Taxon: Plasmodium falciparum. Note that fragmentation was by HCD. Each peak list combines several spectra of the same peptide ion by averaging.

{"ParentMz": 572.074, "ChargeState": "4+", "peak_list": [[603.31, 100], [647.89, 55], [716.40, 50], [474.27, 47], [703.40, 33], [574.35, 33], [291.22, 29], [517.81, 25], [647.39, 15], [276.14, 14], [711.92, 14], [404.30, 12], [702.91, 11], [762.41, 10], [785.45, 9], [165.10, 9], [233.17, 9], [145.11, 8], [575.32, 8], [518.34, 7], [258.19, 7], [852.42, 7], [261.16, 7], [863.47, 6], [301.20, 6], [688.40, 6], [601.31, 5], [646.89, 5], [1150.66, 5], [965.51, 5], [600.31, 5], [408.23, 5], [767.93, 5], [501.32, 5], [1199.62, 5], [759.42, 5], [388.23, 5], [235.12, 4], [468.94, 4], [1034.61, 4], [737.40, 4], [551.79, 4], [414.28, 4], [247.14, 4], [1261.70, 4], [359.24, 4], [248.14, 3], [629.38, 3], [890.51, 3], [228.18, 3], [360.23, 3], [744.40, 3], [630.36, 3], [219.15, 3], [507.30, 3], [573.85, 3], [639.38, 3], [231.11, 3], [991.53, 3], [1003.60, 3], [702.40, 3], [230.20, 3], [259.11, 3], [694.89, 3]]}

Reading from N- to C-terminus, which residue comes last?
K, lysine.

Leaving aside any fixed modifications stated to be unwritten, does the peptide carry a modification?
Yes (an iTRAQ 4-plex tag on the N-terminus, an iTRAQ 4-plex tag on K10 and an iTRAQ 4-plex tag on K15).

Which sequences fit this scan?
[iTRAQ4plex]-LTDEIFQFIK[iTRAQ4plex]DENLK[iTRAQ4plex] (0.99)

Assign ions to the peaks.
tag ion (145.11), a_1 (230.20), internal IF-CO (233.17), internal FQ-CO (248.14), b_1 (258.19), internal IF (261.16), internal FQ (276.14), y_1 (291.22), b_2 (359.24), internal K[iTRAQ4plex]D (388.23), y_2 (404.30), b_3 (474.27), y_3-NH3 (501.32), y_6++ (517.81), y_3 (518.34), y_7++ (574.35), a_4 (575.32), b_4 (603.31), y_4-H2O (629.38), y_4-NH3 (630.36), y_8-NH3++ (639.38), y_4 (647.39), y_8++ (647.89), a_5 (688.40), y_9-H2O++ (702.91), y_9-NH3++ (703.40), y_9++ (711.92), b_5 (716.40), y_5-H2O (744.40), y_5 (762.41), y_10++ (785.45), b_6 (863.47), b_7 (991.53), y_6 (1034.61)

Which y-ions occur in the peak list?
y1, y2, y3, y4, y5, y6, y7, y8, y9 and y10.

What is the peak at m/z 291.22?
m/z 291.22, ion y_1, the last residue (K), charge 1+.

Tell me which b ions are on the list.
b1, b2, b3, b4, b5, b6 and b7.